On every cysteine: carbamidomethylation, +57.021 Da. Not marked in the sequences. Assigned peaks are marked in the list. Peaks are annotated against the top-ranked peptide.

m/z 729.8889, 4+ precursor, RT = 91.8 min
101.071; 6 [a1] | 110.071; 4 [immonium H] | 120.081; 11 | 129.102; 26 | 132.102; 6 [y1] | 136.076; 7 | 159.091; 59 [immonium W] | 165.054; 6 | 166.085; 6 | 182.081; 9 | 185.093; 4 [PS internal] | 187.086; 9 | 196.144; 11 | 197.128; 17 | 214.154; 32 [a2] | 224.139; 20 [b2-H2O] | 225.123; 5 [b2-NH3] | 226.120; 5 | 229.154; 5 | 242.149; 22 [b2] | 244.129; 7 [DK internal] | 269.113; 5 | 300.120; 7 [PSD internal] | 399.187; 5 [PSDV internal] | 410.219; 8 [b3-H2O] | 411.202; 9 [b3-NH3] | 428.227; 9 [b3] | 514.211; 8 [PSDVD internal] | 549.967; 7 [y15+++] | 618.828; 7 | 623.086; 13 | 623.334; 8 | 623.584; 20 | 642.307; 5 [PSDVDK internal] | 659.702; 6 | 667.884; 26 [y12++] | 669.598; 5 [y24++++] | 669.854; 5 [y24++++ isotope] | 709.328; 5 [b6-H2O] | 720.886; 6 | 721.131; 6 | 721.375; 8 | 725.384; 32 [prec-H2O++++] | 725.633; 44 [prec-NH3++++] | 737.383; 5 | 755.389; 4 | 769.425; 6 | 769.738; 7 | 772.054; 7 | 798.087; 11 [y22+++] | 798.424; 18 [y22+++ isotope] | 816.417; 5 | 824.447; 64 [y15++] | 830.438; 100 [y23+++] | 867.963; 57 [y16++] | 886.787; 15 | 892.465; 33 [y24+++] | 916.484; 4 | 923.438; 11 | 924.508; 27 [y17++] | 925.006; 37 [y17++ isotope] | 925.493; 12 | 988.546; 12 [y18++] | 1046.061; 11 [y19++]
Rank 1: QLWPSDVDKLSPTDNLPRGSRAHITL
Match confidence: 90%
Runners-up: n/a
Matched intensity: 73%
Bond coverage: 10 of 25
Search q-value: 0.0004
Source protein: 2',3'-cyclic-nucleotide 3'-phosphodiesterase (CNP, P09543)
Measured neutral mass: 2915.526 Da
Stretches of unproven order: Q1-L2, S5-V7, P12-D14, N15-T25

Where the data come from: The sample was obtained from Homo sapiens. Digestion enzyme: chymotrypsin. Instrument = Q Exactive Plus; fragmentation = HCD.